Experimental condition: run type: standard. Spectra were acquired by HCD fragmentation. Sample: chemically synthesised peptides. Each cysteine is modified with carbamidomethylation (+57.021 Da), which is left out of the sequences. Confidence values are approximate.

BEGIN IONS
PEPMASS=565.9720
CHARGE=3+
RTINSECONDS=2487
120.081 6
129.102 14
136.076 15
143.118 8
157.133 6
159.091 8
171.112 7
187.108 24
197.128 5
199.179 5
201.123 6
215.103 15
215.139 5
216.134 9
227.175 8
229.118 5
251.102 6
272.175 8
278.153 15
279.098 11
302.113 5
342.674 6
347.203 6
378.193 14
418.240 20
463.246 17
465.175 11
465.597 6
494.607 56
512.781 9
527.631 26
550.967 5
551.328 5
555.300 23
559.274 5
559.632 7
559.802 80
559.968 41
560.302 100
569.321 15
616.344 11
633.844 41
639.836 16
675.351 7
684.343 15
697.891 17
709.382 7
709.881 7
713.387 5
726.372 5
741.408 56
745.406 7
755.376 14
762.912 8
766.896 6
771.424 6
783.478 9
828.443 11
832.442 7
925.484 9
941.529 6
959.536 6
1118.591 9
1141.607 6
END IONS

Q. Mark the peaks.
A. 143.12: internal GL-CO, 171.11: internal GL, 187.11: a(2), 215.10: b(2), 216.13: internal SK, 278.15: y(5)^2, 342.67: y(6)^2, 347.20: y(3), 378.19: y(7)^2, 418.24: y(4), 463.25: y(9)^2, 465.60: y(13)^3, 494.61: y(14)^3, 512.78: y(10)^2, 527.63: y(15)^3, 555.30: y(5), 559.27: b(5), 559.97: precursor-H2O^3, 560.30: precursor-NH3^3, 569.32: y(11)^2, 633.84: y(12)^2, 639.84: b(12)^2, 675.35: b(13)^2, 684.34: y(6), 697.89: y(13)^2, 741.41: y(14)^2, 755.38: y(7), 771.42: b(7), 828.44: b(8), 925.48: y(9), 941.53: b(9), 1141.61: b(11)

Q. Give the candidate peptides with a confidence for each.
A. DVSKELVGLAEHAATR
ID confidence: high